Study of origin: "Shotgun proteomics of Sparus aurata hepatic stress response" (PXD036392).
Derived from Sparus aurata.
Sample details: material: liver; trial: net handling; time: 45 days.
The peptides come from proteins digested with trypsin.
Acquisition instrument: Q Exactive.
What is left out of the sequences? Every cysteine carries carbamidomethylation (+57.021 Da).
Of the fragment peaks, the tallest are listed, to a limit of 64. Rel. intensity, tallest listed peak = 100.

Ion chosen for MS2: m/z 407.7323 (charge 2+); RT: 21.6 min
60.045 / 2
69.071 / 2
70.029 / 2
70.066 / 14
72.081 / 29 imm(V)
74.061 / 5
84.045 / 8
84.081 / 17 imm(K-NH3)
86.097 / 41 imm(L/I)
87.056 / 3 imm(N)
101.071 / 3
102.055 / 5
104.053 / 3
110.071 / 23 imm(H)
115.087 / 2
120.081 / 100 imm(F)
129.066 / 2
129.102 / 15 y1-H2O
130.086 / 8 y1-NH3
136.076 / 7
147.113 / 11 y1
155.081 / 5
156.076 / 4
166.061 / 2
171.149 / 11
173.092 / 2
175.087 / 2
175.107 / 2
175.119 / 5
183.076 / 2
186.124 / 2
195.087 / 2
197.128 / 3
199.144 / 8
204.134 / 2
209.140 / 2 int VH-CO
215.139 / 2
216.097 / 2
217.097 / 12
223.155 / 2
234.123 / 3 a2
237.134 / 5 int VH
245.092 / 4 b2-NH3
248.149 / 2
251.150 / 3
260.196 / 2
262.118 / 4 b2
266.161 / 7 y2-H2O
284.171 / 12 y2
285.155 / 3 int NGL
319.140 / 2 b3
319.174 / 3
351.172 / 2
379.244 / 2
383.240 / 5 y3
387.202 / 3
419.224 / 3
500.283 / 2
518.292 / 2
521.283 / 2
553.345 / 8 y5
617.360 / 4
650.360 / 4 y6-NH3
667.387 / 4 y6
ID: FNGLVHK - 99%
Modifications: none
Chemical formula: C38H59N11O9
Monoisotopic mass: 813.4497 Da
Precursor error: +0.4 ppm
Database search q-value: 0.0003
Protein match: Large ribosomal subunit protein eL28 (RPL28, A0A671XNM6)
Protein positions: 40-46
Residues whose order the peaks leave open: none